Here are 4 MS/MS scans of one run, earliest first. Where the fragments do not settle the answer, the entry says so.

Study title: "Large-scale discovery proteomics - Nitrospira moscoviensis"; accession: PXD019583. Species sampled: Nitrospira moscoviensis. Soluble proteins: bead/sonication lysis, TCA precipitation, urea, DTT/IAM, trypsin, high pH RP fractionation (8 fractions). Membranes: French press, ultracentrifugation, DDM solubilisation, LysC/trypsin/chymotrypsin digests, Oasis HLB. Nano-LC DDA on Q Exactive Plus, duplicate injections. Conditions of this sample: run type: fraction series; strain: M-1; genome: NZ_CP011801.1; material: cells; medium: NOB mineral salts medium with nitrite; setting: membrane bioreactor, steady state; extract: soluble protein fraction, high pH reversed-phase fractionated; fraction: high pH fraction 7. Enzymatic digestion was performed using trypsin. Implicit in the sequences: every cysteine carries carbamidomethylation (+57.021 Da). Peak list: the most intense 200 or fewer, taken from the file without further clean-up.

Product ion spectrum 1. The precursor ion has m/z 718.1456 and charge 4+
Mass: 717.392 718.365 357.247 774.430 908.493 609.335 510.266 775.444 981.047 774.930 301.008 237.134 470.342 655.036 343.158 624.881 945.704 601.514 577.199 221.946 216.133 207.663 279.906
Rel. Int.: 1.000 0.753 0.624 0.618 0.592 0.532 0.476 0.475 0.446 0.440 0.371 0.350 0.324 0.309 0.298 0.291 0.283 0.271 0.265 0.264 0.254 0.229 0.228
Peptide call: ATTVHVAIDPTSKPSDLARPGHIFPLK isolated at M+1 (0.60)
Measured neutral mass: 2868.553 Da (M+1 peak)
Explained peaks: 216.13 [internal SK] | 237.13 [internal VH] | 357.25 [y3] | 510.27 [b5] | 609.34 [b6] | 624.88 [y11^2] | 774.43 [y14^2] | 774.93 [y14^2 13C] | 775.44 [b8-H2O] | 908.49 [b9] | 981.05 [y18^2]

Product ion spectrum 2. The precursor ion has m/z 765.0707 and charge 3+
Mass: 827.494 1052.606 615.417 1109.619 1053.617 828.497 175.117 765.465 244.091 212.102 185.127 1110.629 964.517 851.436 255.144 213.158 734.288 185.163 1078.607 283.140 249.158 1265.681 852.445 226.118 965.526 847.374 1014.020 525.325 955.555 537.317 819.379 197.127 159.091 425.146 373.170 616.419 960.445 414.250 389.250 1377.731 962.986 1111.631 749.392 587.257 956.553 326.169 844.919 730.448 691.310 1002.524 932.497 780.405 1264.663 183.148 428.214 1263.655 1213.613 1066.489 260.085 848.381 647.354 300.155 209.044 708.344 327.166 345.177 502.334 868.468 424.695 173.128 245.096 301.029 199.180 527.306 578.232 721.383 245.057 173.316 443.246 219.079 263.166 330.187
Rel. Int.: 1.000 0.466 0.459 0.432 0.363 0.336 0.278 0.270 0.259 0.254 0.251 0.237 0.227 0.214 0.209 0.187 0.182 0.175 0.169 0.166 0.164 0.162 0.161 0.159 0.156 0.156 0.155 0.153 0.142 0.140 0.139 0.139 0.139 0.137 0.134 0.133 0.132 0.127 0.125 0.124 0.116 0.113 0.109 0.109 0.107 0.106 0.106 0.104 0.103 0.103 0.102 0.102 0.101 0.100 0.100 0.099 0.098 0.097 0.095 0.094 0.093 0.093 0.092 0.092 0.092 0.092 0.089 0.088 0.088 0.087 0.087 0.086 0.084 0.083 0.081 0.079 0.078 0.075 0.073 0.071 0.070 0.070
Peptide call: M[Oxidation]NYGILYGVGVGPGAPDLITLR isolated at M+1 (0.99)
PTMs: oxidation on M1; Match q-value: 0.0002; Protein match: Precorrin-2 C(20)-methyltransferase (cobI, A0A0K2GAM2); Protein's organism: Nitrospira moscoviensis; Measured neutral mass: 2292.190 Da (M+1 peak)
Explained peaks: 175.12 [y1] | 212.10 [internal GPG] | 226.12 [internal PGA] | 245.06 [b2-NH3] | 283.14 [internal GPGA] | 326.17 [internal PDL] | 389.25 [y3] | 414.25 [y7^2] | 425.15 [b3] | 443.25 [internal DLIT] | 502.33 [y4] | 578.23 [b5-NH3] | 615.42 [y5] | 616.42 [y5 13C] | 691.31 [b6-NH3] | 708.34 [b6] | 730.45 [y6] | 827.49 [y7] | 828.50 [y7 13C] | 955.56 [y9] | 956.55 [y9 13C] | 1052.61 [y10] | 1053.62 [y10 13C] | 1066.49 [b10-H2O] | 1109.62 [y11] | 1110.63 [y11 13C] | 1111.63 [y11 13C2]

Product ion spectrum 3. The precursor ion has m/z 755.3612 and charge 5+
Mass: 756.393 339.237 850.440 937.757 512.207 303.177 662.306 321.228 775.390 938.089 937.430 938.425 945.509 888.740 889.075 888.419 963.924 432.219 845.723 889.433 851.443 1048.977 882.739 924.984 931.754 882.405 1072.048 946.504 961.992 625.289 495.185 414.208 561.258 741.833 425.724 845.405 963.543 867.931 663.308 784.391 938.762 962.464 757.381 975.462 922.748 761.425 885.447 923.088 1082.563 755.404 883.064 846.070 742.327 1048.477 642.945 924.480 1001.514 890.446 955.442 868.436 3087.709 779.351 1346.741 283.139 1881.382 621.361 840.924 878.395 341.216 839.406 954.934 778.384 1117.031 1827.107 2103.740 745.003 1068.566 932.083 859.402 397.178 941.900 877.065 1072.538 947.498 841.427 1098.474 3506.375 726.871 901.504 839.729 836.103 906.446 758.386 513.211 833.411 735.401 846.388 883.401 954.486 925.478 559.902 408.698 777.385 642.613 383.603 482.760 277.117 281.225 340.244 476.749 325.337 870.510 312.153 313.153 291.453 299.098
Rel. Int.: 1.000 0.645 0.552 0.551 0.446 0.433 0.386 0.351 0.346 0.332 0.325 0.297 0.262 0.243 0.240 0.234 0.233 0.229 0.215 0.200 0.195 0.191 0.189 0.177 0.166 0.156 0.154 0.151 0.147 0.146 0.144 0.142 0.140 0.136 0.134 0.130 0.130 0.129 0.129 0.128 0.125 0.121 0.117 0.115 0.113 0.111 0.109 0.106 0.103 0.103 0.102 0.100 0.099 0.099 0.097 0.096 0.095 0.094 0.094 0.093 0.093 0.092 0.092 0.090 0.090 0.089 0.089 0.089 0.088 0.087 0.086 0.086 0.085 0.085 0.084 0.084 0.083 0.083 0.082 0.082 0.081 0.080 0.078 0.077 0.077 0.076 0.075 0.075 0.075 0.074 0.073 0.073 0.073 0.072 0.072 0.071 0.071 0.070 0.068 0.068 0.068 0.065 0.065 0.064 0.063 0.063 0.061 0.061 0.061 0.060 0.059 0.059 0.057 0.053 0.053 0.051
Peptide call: KPIPGQNDLFETVTHGLPGSAMPSWEGILTEEQR + a calcium ion in place of two protons (+37.947 Da) (site open) (0.90)
Protein match: Putative Nitrite oxidoreductase, cytochrome c containing membrane subunit (NITMOv2_3640, A0A0K2GHE3); Protein's organism: Nitrospira moscoviensis; Measured neutral mass: 3771.770 Da
Explained peaks: 277.12 [internal FE] | 283.14 [internal PGQ] | 303.18 [y2] | 321.23 [b3-H2O] | 339.24 [b3] | 340.24 [b3 13C] | 414.21 [y3-H2O] | 425.72 [b8^2] | 432.22 [y3] | 512.21 [internal PGQND] | 513.21 [internal PGQND 13C] | 561.26 [y4] | 621.36 [b6] | 625.29 [internal PGQNDL] | 662.31 [y5] | 663.31 [y5 13C] | 735.40 [b7] | 741.83 [y12^2] | 745.00 [y20^3] | 757.38 [y6-H2O] | 758.39 [y6-H2O 13C] | 775.39 [y6] | 833.41 [b8-NH3] | 845.41 [y23^3] | 850.44 [b8] | 851.44 [b8 13C] | 867.93 [b16^2] | 868.44 [b16^2 13C] | 888.42 [y24^3] | 924.48 [b17^2] | 924.98 [b17^2 13C] | 925.48 [b17^2 13C2] | 937.43 [y25^3] | 937.76 [y25^3 13C] | 938.09 [y25^3 13C2] | 938.43 [y25^3 13C3] | 945.51 [y8] | 946.50 [y8 13C] | 962.46 [b27^3] | 963.54 [b9] | 1001.51 [b19^2] | 1048.48 [y19^2] | 1048.98 [y19^2 13C] | 1072.05 [b21-NH3^2]

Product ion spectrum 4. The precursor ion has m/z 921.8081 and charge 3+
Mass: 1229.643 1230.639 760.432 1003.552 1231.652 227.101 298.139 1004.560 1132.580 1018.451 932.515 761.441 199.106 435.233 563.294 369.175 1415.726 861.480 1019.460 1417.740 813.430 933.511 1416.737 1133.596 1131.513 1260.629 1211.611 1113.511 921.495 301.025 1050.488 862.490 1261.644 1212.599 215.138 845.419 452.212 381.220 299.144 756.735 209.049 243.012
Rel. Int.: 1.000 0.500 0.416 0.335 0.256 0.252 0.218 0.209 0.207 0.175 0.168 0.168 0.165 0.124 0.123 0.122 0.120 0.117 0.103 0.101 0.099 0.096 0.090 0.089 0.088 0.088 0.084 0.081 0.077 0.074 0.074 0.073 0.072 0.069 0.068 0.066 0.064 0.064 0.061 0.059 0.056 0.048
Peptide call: LTDQLGSGM[Oxidation]DLVVWPEAATPFVLER isolated at M+3 (0.55); or LTDQLGSGMDLVVW[Oxidation]PEAATPFVLER isolated at M+3 (0.35)
The peaks do not settle the modification site.
Protein match: Apolipoprotein N-acyltransferase (lnt, A0A0K2GCV3); Protein's organism: Nitrospira moscoviensis; Measured neutral mass: 2762.402 Da (M+3 peak)
Explained peaks under the best match: 199.11 [internal TP] | 215.14 [b2] | 227.10 [internal PE] | 298.14 [internal PEA] | 299.14 [internal PEA 13C] | 369.18 [internal PEAA] | 760.43 [y6] | 761.44 [y6 13C] | 861.48 [y7] | 862.49 [y7 13C] | 932.52 [y8] | 933.51 [y8 13C] | 1003.55 [y9] | 1004.56 [y9 13C] | 1229.64 [y11] | 1230.64 [y11 13C] | 1231.65 [y11 13C2] | 1415.73 [y12] | 1416.74 [y12 13C] | 1417.74 [y12 13C2]